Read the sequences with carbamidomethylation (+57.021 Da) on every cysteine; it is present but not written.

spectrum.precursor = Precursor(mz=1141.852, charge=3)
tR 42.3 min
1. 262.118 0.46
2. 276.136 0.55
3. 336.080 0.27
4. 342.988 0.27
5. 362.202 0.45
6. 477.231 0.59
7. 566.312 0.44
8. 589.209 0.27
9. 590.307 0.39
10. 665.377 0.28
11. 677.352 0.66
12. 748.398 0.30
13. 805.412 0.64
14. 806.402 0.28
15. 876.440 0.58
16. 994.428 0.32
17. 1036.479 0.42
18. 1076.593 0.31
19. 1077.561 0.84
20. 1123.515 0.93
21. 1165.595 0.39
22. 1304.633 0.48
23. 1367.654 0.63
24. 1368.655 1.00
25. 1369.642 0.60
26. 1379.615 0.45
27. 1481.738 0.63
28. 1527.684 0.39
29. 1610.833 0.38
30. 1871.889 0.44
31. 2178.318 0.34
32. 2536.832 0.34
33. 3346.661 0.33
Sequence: FNVGEATDCPVFDGLFQFQQSCAGASIDGASK - 90%
PTMs: only the fixed ones
Explained intensity: 37%
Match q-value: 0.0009
Observed mass: 3422.534 Da
Order not shown by the fragments: F1-N2, V3-F18, G29-K32
Assigned peaks: b2 at 262.118; y4 at 362.202; y5 at 477.231; y6 at 590.307; y7 at 677.352; y8 at 748.398; y9 at 805.412; y10 at 876.440; y11 at 1036.479; y12 at 1123.515; y14 at 1379.615

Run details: Sample conditions: organism: Plasmodium falciparum; strain: NF54; extract: streptavidin pull-down of biotinylated proteins; method: nanoLC-MS/MS Orbitrap Exploris 480 DDA positive mode. The digest was prepared with trypsin. Fragmentation | HCD.